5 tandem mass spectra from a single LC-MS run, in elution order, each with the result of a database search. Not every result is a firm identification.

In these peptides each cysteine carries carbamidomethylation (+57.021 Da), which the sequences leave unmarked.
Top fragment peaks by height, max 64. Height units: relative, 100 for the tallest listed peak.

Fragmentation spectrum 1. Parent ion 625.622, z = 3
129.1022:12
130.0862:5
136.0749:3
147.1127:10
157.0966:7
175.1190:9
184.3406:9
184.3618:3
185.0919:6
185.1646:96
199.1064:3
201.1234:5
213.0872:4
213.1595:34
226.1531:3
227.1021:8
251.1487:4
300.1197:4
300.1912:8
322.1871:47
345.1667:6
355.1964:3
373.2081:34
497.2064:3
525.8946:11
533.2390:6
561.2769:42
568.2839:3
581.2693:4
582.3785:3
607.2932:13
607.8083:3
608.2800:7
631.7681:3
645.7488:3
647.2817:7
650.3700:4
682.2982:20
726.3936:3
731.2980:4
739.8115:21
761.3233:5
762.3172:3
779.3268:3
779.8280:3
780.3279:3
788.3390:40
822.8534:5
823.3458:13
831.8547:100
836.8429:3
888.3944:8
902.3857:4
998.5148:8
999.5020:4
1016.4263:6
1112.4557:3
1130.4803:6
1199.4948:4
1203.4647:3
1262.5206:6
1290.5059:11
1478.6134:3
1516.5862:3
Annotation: 147.11 is y1 +K; 373.21 is y3 +PE; 533.24 is y4 +C; 647.28 is y5 +N; 761.32 is y6 +N; 631.77 is y10++; 682.30 is y11++ +T; 1478.61 is y12 +D; 739.81 is y12++; 788.34 is y13++ +P; 525.89 is y13+++; 831.85 is y14++ +S; 888.39 is y15++ +I; 213.16 is b2 +VI; 300.19 is b3 +S; 999.50 is b9; 129.10 is y1-H2O; 130.09 is y1-NH3; 355.20 is y3-H2O; 731.30 is y12-NH3++; 779.33 is y13-H2O++; 779.83 is y13-NH3++; 822.85 is y14-H2O++; 823.35 is y14-NH3++; 185.16 is a2; 157.10 is internal SP-CO; 185.09 is internal SP; 199.11 is internal PE-CO; 201.12 is internal IS; 213.09 is internal PD; 227.10 is internal PE; 300.12 is internal SPD; 780.33 is y13-NH3++ 13C
Suggested sequence: VISPDTTERN[Deamidated]NNCPEK 80% / VISPDTTERNN[Deamidated]NCPEK 15%
Positional isomers that this scan does not fully resolve.

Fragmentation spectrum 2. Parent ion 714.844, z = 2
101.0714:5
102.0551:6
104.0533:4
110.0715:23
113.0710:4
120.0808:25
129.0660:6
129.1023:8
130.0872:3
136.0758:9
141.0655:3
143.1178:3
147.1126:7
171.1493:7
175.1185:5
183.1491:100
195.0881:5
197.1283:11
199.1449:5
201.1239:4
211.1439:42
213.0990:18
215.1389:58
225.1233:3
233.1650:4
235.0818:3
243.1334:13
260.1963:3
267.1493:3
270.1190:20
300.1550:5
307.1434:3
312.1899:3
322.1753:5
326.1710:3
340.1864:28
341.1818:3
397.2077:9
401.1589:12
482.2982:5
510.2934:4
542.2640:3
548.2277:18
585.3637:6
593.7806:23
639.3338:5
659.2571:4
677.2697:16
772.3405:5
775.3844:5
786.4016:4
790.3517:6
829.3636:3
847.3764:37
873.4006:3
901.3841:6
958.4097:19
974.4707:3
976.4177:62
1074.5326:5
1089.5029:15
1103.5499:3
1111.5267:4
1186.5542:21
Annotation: 213.10 is y2 +HG; 270.12 is y3 +G; 401.16 is y4 +M; 548.23 is y5 +F; 677.27 is y6 +E; 790.35 is y7 +L; 847.38 is y8 +G; 976.42 is y9 +E; 1089.50 is y10 +I; 1186.55 is y11 +P; 593.78 is y11++; 243.13 is b2 +EI; 340.19 is b3 +P; 639.33 is b6 +IEG; 195.09 is y2-H2O; 659.26 is y6-H2O; 772.34 is y7-H2O; 829.36 is y8-H2O; 958.41 is y9-H2O; 225.12 is b2-H2O; 322.18 is b3-H2O; 102.06 is a1; 215.14 is a2; 312.19 is a3; 183.15 is internal IP-CO; 211.14 is internal IP; 300.16 is internal IEG; 397.21 is internal PIEG; 510.29 is internal PIEGL; 104.05 is Imm-M; 110.07 is Imm-H; 120.08 is Imm-F
Suggested sequence: EIPIEGLEFMGHG 99%

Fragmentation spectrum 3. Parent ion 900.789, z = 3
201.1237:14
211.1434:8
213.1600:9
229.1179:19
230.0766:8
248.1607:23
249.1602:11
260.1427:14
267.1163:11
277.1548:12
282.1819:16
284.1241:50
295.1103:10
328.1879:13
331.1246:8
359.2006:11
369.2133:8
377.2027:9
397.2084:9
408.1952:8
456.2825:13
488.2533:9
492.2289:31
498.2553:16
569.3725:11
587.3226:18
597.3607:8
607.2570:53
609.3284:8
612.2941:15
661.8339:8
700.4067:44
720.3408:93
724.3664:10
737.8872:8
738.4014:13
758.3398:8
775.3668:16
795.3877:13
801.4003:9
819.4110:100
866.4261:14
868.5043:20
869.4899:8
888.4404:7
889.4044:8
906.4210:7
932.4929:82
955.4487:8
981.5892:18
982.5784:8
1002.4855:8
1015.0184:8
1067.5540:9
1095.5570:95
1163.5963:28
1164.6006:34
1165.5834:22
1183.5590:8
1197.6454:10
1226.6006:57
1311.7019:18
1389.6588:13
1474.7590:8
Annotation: 248.16 is y2 +TK; 377.20 is y3 +E; 492.23 is y4 +D; 607.26 is y5 +D; 720.34 is y6 +I; 819.41 is y7 +V; 932.49 is y8 +L; 1095.56 is y9 +Y; 1226.60 is y10 +M; 1389.66 is y11 +Y; 260.14 is b2 +MK; 488.25 is b4 +VE; 587.32 is b5 +V; 700.41 is b6 +L; 868.50 is b8 +PA; 981.59 is b9 +L; 1197.65 is b11 +TD; 1311.70 is b12 +N; 1474.76 is b13 +Y; 737.89 is b13++; 801.40 is y7-H2O; 201.12 is internal VE-CO; 211.14 is internal LP; 213.16 is internal VL; 229.12 is internal VE; 230.08 is internal DN; 249.16 is internal YL-CO; 267.12 is internal YM-CO; 277.15 is internal YL; 282.18 is internal LPA; 295.11 is internal YM; 328.19 is internal VEV; 331.12 is internal TDN; 408.20 is internal MYL; 456.28 is internal KVEV; 498.26 is internal PALTD
Suggested sequence: MKVEVLPALTDNYMYLVIDDETK 99%

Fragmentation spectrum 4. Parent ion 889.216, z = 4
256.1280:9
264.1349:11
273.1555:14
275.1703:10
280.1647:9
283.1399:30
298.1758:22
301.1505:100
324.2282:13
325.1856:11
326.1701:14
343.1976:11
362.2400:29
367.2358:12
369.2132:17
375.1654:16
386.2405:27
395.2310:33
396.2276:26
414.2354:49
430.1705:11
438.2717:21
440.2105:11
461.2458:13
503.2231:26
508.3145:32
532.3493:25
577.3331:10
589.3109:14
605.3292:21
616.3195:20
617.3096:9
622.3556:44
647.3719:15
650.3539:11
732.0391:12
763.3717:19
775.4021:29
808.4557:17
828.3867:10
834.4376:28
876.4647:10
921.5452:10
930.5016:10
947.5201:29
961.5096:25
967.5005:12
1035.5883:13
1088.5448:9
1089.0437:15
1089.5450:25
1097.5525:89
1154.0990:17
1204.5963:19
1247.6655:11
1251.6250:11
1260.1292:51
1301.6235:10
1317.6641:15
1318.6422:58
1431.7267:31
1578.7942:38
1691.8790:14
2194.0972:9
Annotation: 362.24 is y3 +SKK; 532.35 is y5 +AV; 647.37 is y6 +D; 961.51 is y8 +WQ; 1204.60 is y10 +NE; 1318.64 is y11 +N; 1431.73 is y12 +I; 1578.79 is y13 +F; 1691.88 is y14 +L; 967.50 is y16++ +NQ; 2194.10 is y18 +PY; 1097.55 is y18++; 732.04 is y18+++; 1154.10 is y19++ +I; 1260.13 is y21++ +PD; 301.15 is b4; 414.24 is b5 +L; 808.46 is b9; 921.55 is b10 +L; 1035.59 is b11 +N; 1247.67 is b13 +PD; 1301.62 is y11-NH3; 1088.54 is y18-H2O++; 1089.04 is y18-NH3++; 1251.63 is y21-NH3++; 283.14 is b4-H2O; 396.23 is b5-H2O; 273.16 is a4; 386.24 is a5; 280.16 is internal LPS-H2O; 298.18 is internal LPS; 324.23 is internal PIL; 325.19 is internal LNP; 326.17 is internal PDI; 369.21 is internal ALPS; 375.17 is internal PYN; 395.23 is internal LPSP; 430.17 is internal NEW; 438.27 is internal PILN; 503.22 is internal PYNQ; 508.31 is internal PSPIL; 622.36 is internal PSPILN; 650.35 is internal PILNPD; 1089.55 is y18-NH3++ 13C
Suggested sequence: SAAALPSPILNPDIPYNQLFINNEWQDAVSKK 99%

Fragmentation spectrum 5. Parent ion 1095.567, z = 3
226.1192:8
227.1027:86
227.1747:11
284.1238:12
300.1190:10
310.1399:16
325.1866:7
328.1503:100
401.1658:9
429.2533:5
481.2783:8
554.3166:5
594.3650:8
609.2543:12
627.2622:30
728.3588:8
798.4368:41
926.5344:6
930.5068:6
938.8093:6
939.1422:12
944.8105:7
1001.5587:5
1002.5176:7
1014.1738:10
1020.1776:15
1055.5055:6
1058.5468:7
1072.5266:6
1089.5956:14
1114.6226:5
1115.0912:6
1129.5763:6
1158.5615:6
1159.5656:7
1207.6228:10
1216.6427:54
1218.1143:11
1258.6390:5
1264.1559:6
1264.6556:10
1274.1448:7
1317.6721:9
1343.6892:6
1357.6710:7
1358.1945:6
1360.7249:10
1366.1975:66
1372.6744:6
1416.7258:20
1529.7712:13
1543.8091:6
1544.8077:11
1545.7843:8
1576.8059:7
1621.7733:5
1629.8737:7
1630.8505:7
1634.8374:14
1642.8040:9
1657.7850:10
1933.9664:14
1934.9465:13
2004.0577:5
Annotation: 798.44 is y8; 926.53 is y9 +K; 1089.60 is y10 +Y; 1360.72 is y12 +RD; 1576.81 is y14 +TD; 2004.06 is y17 +WQI; 1002.52 is y17++; 1216.64 is y21++; 1274.14 is y22++ +D; 1317.67 is y23++ +S; 1366.20 is y24++ +P; 1416.73 is y25++ +T; 1529.77 is y27++ +PE; 1020.18 is y27+++; 227.17 is b2 +LL; 554.32 is b5 +PET; 1343.69 is y12-NH3; 1207.62 is y21-H2O++; 1357.67 is y24-NH3++; 300.12 is internal PSD; 310.14 is internal PET-H2O; 325.19 is internal PQV; 328.15 is internal PET; 401.17 is internal TPSD; 429.25 is internal PFAI; 481.28 is internal PQVGV; 594.37 is internal PQVGVI; 627.26 is internal PETPSD
Suggested sequence: LLPETPSDPFAIWQITDRDYKPQVGVIAD 90%

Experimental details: organism=Homo sapiens. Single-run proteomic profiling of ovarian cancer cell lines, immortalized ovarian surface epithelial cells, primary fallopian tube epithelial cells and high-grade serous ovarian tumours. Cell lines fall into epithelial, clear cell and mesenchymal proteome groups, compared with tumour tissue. Recorded for this sample: material: high-grade serous ovarian tumour tissue; clinical group: high-grade serous ovarian cancer. Fragmented using HCD.